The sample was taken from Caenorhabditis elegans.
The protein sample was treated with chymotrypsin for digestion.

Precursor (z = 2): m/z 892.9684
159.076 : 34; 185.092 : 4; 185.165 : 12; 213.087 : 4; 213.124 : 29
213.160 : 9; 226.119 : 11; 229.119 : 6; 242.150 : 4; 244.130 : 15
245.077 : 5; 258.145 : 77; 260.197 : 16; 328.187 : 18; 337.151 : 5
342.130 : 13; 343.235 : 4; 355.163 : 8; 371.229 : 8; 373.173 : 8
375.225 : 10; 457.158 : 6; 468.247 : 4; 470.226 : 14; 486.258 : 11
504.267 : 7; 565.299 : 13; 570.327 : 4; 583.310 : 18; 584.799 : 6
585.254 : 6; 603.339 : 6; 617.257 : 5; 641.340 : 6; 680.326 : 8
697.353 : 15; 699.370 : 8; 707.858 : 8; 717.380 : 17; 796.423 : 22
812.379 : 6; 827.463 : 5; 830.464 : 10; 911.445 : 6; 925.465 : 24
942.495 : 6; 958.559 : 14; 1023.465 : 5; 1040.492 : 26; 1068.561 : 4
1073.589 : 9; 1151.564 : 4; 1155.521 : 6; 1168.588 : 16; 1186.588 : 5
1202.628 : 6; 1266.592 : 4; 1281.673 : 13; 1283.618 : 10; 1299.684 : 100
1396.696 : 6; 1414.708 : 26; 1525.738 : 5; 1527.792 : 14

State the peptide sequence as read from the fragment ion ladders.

With m/z 892.9684 and charge 2+, the precursor has a neutral mass of 1783.922 Da.

Beginning at water plus a proton (19.018), read the y ions from the C-terminus:
y2 260.197: +241.179 = a gap that could be K + L/I
y3 375.225: +115.028 = D
y4 504.267: +129.042 = E
y5 603.339: +99.072 = V
y6 717.380: +114.041 = N
y7 830.464: +113.084 = L/I
y8 958.559: +128.095 = K
y9 1073.589: +115.030 = D
y10 1202.628: +129.039 = E
y11 1299.684: +97.056 = P
y12 1414.708: +115.024 = D
y13 1527.792: +113.084 = L/I
From the final y ion to the full peptide (MH+): 257.14 = a gap that could be E + K, or R + T

Stepping through the b ions from the N-terminus, beginning from a proton (1.007):
b2 159.076: +158.069 = a gap that could be A + S, or G + T
b3 258.145: +99.069 = V
b4 371.229: +113.084 = L/I
b5 486.258: +115.029 = D
b6 583.310: +97.052 = P
b 1068.561: +485.251 = a gap (residues unknown)
b 1281.673: +213.112 = a gap that could be G + R, or N + V
b 1525.738: +244.065 = a gap that could be D + E
Delta (MH+ - H2O - last b): 241.18 = a gap that could be K + L/I

What the steps support is [gap 158.069]VLDPEDKLNVED[gap 241.179]; they leave the rest open. L stands for leucine or isoleucine, which have the same mass.

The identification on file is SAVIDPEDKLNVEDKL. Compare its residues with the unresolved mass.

- SA: calculated 158.069, observed 158.069
- KL: calculated 241.179, observed 241.179
Whole peptide: calculated 1783.920 Da, measured 1783.922.

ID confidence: confident
Fragment ions: y2+ 260.20, y3+ 375.23, y4+ 504.27, y5+ 603.34, y6+ 717.38, y7+ 830.46, y8+ 958.56, y9+ 1073.59, y10+ 1202.63, y11+ 1299.68, y12+ 1414.71, y12++ 707.86, y13+ 1527.79, b2+ 159.08, b3+ 258.15, b4+ 371.23, b5+ 486.26, b6+ 583.31, b10+ 1068.56, b12+ 1281.67, b12++ 641.34, b14+ 1525.74, y6-H2O+ 699.37, y12-H2O+ 1396.70, b5-H2O+ 468.25, b6-H2O+ 565.30, b13-NH3++ 697.35, a4+ 343.24, int(DP-CO) 185.09, int(VI-CO) 185.17, int(DP) 213.09, int(VI) 213.16, int(ID) 229.12, int(DK) 244.13, int(ED) 245.08, int(VID) 328.19, int(DPE) 342.13, int(EDK-H2O) 355.16, int(EDK) 373.17, int(DPED) 457.16, int(PEDK) 470.23